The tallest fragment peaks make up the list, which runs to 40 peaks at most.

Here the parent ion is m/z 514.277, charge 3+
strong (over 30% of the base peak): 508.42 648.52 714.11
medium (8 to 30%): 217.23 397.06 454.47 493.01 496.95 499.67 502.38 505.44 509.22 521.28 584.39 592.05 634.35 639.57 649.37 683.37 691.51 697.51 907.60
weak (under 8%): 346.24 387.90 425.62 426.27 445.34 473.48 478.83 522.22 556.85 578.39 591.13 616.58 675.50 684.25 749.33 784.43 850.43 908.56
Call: HLLTILTDIC(cam)EGR
Chance of being right: 99%
Could also be: none
Chemical formula: C66H113N19O21S
Calculated monoisotopic mass: 1539.8079 Da
Share of listed intensity explained: 46%
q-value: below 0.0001
Neutral mass: 1539.809 Da
Peak identities: 521.28 y4; 634.35 y5; 749.33 y6; 850.43 y7; 425.62 y7^2+; 578.39 b5; 691.51 b6; 397.06 b7^2+; 907.60 b8; 454.47 b8^2+; 591.13 b10^2+; 473.48 y8-18^2+; 387.90 b7-18^2+; 445.34 b8-18^2+; 508.42 p-18^3+; 522.22 y4 M+1; 908.56 b8 M+1

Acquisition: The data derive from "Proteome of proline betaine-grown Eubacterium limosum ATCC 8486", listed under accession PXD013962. The sample was sourced from Eubacterium limosum. Conditions of this sample: strain: ATCC 8486; material: cells; medium: defined medium with 50 mM proline betaine; treatment: growth substrate proline betaine. Digestion: trypsin. Measured on Orbitrap Fusion. Fragments were measured at unit resolution, so match them within 0.5 m/z.